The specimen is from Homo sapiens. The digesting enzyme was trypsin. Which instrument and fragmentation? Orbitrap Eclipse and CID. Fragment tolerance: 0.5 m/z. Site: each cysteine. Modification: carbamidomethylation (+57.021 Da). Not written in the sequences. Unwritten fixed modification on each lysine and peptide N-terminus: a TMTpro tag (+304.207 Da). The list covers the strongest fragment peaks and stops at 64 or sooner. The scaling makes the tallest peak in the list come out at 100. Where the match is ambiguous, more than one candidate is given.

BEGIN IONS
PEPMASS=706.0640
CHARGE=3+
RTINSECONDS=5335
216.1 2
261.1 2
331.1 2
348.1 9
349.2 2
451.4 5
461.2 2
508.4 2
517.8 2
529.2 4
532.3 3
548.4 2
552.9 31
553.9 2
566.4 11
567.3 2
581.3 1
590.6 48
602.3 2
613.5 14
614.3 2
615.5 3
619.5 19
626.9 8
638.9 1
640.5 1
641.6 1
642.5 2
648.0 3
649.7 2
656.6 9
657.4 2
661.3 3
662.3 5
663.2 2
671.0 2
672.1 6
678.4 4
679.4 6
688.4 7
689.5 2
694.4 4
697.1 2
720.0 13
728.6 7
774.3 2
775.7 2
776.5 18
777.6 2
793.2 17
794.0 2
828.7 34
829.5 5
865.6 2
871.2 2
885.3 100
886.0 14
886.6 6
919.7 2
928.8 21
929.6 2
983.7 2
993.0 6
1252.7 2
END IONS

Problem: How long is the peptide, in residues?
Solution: Residues: 13.

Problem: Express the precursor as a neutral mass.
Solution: A neutral mass of 2115.170 Da follows from (m/z − 1.00728) × 3.

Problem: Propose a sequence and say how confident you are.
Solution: KFESEILEAISQN (firm)

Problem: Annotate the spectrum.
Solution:
* 331.1 = y3-NH3
* 348.1 = y3
* 461.2 = y4
* 532.3 = y5
* 615.5 = b5 2+
* 661.3 = y6
* 672.1 = b6 2+
* 728.6 = b7 2+
* 793.2 = b8 2+
* 828.7 = b9 2+
* 885.3 = b10 2+
* 928.8 = b11 2+

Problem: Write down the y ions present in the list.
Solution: y3, y4, y5 and y6.